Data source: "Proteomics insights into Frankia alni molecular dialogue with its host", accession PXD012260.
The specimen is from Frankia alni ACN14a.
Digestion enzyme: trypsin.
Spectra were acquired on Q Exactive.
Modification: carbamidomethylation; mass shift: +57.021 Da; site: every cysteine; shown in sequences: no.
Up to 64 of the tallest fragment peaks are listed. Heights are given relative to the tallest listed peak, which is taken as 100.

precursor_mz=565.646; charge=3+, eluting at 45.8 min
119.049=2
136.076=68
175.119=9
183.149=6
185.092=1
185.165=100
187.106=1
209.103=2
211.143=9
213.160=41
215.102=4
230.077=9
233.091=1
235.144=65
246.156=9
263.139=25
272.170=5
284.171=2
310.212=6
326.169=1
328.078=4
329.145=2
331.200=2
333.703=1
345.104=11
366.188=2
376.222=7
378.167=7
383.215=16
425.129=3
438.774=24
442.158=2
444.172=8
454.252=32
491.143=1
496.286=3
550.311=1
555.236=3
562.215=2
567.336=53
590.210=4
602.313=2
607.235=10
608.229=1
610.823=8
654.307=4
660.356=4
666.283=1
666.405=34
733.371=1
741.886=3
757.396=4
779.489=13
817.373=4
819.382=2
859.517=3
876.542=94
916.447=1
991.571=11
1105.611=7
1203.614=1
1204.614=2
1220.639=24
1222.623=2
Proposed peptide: IVYVDNDPLVLAHAR [99%]
Modified residues: none | Protein: S-adenosyl methyltransferase (FRAAL5458, Q0REL7) | Protein positions: 97-111 | Precursor neutral mass: 1693.916 Da | Order not shown by the fragments: I1-V2
Matched peaks:
immonium Y 136.076
y1 175.119
internal PL-CO 183.149
a2 185.165
internal VD-CO 187.106
internal AH 209.103
internal PL 211.143
b2 213.160
internal VD 215.102
internal DN 230.077
internal VY-CO 235.144
y2 246.156
internal VY 263.139
y5^2 284.171
internal PLV 310.212
internal DPL 326.169
internal VDN 329.145
y6^2 333.703
internal DND 345.104
y3-NH3 366.188
b3 376.222
internal YVD 378.167
y3 383.215
y8^2 438.774
internal DNDP 442.158
internal VDND 444.172
y4 454.252
y9^2 496.286
y5-NH3 550.311
y5 567.336
y11-NH3^2 602.313
y11^2 610.823
y12^2 660.356
y6 666.405
y13-NH3^2 733.371
y13^2 741.886
y7 779.489
b7 819.382
y8-NH3 859.517
y8 876.542
b8 916.447
y9 991.571
y10 1105.611
y11-NH3 1203.614
y11-NH3 iso1 1204.614
y11 1220.639